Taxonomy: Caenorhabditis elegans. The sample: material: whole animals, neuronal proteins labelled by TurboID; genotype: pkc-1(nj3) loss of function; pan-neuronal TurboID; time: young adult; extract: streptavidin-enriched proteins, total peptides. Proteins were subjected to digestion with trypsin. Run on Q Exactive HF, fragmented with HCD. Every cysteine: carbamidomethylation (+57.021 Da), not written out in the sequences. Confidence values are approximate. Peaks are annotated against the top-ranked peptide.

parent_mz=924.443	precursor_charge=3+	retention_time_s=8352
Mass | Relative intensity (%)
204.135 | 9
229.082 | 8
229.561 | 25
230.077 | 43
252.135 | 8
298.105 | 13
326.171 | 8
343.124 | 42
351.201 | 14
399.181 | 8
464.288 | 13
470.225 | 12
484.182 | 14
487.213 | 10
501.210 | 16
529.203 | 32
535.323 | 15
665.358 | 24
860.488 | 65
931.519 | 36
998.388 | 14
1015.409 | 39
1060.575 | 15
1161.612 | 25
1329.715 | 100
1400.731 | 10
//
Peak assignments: {"y2": 204.14, "y3": 351.20, "y4": 464.29, "y5": 535.32, "y8": 860.49, "y9": 931.52, "y10": 1060.58, "y11": 1161.61, "y13": 1329.72, "y13^2": 665.36, "y14": 1400.73, "b2": 229.08, "b3": 343.12, "b4": 529.20, "b9": 1015.41, "b9-17": 998.39, "a4": 501.21, "internal-DN": 230.08, "internal-PEV": 326.17, "internal-PATEA": 470.23}
Top hit: (+42.01)-ADNWGSENVVADAAPATEAPEVALFGK
Estimated confidence: 0.99
Alternative assignments: n/a
Modifications: acetylation on the N-terminus
Theoretical neutral mass: 2770.3086 Da
Backbone bonds with an ion: 14 of 26
From protein: Small ribosomal subunit protein uS7 (rps-5, P49041)
Residues: 2-28
Taxon: Caenorhabditis elegans
Precursor neutral mass: 2770.307 Da
Order not fixed by the main ion series: A1-D2, G5-V9, V10-A13, P15-A16, P20-V22, G26-K27